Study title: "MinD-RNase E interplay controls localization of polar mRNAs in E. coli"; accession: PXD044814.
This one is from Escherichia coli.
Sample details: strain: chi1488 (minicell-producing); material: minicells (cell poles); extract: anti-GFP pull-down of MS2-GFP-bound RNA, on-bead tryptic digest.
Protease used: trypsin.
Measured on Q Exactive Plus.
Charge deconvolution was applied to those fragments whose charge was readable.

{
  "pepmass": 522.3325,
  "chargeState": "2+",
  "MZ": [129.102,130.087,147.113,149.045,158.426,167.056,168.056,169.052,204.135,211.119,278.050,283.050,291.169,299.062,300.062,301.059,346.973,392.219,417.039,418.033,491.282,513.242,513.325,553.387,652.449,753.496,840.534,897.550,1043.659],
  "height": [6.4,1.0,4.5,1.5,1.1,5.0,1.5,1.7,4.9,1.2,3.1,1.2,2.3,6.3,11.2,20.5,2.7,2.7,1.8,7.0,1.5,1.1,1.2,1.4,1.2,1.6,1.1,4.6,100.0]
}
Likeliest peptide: ARIIVVTSGK (90%)
Molecular formula: C46H86N14O13; Monoisotopic mass: 1042.6499 Da; Precursor mass error: +0.5 ppm; Bond coverage: 5 of 9; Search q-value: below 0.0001; Taxon: Escherichia coli; Measured neutral mass: 1042.650 Da; Stretches of unproven order: A1-V5
Assigned peaks: 129.102 y1-H2O, 130.087 y1-NH3, 147.113 y1, 204.135 y2, 211.119 b2-NH3, 291.169 y3, 392.219 y4, 491.282 y5, 513.325 p-H2O²⁺, 553.387 b5, 652.449 b6, 753.496 b7, 840.534 b8, 897.550 b9, 1043.659 p